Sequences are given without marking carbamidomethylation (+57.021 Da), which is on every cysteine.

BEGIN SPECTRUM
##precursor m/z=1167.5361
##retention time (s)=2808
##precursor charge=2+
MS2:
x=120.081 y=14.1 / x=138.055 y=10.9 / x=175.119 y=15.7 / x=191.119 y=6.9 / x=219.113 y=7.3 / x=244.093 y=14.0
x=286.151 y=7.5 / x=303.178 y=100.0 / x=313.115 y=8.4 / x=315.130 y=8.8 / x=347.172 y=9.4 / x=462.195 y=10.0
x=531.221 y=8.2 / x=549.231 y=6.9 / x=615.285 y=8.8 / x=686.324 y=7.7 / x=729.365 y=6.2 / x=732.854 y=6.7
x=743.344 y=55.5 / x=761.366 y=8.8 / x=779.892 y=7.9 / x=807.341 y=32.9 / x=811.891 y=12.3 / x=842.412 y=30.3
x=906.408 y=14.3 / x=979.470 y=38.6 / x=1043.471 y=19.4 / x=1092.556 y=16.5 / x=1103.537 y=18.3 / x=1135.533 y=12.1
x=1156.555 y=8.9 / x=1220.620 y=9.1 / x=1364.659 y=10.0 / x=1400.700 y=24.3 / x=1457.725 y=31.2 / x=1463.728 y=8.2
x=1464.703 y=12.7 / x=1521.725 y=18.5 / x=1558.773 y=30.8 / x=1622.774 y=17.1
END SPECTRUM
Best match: FAQDSVTGPM(ox)QLHVGANM(ox)DQR - secure, 99%
Modified residues: oxidation on M10 and oxidation on M18 | Theoretical neutral mass: 2333.0529 Da | Backbone bonds with an ion: 10 of 20 | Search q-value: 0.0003 | Source protein: Flagellin (TDE_1475, Q73MN3) | Location: 140-160 | Taxon: Treponema denticola | Measured neutral mass: 2333.058 Da | Order not fixed by the main ion series: F1-A2, V6-Q11, G15-D19
Peak assignments: 175.119 y1, 303.178 y2, 807.341 y7, 906.408 y8, 1043.471 y9, 1156.555 y10, 219.113 b2, 347.172 b3, 462.195 b4, 549.231 b5, 286.151 y2-NH3, 615.285 y5-CH4SO, 686.324 y6-CH4SO, 743.344 y7-CH4SO, 842.412 y8-CH4SO, 979.470 y9-CH4SO, 1092.556 y10-CH4SO, 1220.620 y11-CH4SO, 1464.703 y13-CH4SO, 1521.725 y14-CH4SO, 1622.774 y15-CH4SO, 531.221 b5-H2O, 1364.659 b13-CH4SO, 1463.728 b14-CH4SO, 191.119 a2, 1135.533 p-CH4SO(2+), 315.130 internal AQD, 120.081 F immonium

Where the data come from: organism=Treponema denticola ATCC 35405. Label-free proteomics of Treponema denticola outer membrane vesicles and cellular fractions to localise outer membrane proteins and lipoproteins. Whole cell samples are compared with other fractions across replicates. Conditions of this sample: strain: ATCC 35405. Digestion was done with trypsin. Fragmentation: HCD; instrument: Q Exactive.